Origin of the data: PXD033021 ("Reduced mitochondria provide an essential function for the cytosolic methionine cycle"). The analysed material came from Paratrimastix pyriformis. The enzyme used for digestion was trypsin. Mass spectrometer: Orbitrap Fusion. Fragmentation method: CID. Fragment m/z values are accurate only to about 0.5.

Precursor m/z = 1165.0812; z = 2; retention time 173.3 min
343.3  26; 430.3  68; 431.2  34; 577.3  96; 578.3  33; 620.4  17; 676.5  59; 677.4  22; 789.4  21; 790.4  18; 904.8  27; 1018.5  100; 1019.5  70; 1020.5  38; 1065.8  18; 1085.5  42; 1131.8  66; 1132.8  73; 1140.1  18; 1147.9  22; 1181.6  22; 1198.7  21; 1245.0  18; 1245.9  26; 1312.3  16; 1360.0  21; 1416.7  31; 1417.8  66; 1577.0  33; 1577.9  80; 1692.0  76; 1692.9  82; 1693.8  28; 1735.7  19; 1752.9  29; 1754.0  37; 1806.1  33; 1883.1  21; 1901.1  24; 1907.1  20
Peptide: YLFTLDC(cam)GDIINDLVFSPAR (confidence 0.99)
Elemental formula: C106H161N25O32S
Calculated monoisotopic mass: 2328.1460 Da
Precursor mass error: +0.8 ppm
Backbone bonds with an ion: 13 of 19
Source protein: Guanine nucleotide-binding protein (PAPYR_234, A0ABQ8UVT2)
Position in protein: 230-249
Organism: Paratrimastix pyriformis
Measured neutral mass: 2328.148 Da
Order not shown by the fragments: Y1-L5, P18-R20
Fragment matches:
343.3  26 <y3>; 430.3  68 <y4>; 431.2  34 <unassigned>; 577.3  96 <y5>; 578.3  33 <y5 iso1>; 620.4  17 <b5-18>; 676.5  59 <y6>; 677.4  22 <y6 iso1>; 789.4  21 <y7>; 790.4  18 <unassigned>; 904.8  27 <y8>; 1018.5  100 <y9>; 1019.5  70 <y9 iso1>; 1020.5  38 <unassigned>; 1065.8  18 <unassigned>; 1085.5  42 <b9>; 1131.8  66 <y10>; 1132.8  73 <unassigned>; 1140.1  18 <unassigned>; 1147.9  22 <unassigned>; 1181.6  22 <unassigned>; 1198.7  21 <b10>; 1245.0  18 <y11>; 1245.9  26 <unassigned>; 1312.3  16 <unassigned>; 1360.0  21 <y12>; 1416.7  31 <y13>; 1417.8  66 <unassigned>; 1577.0  33 <y14>; 1577.9  80 <unassigned>; 1692.0  76 <y15>; 1692.9  82 <y15 iso1>; 1693.8  28 <unassigned>; 1735.7  19 <unassigned>; 1752.9  29 <b15>; 1754.0  37 <b15 iso1>; 1806.1  33 <unassigned>; 1883.1  21 <b16-17>; 1901.1  24 <unassigned>; 1907.1  20 <unassigned>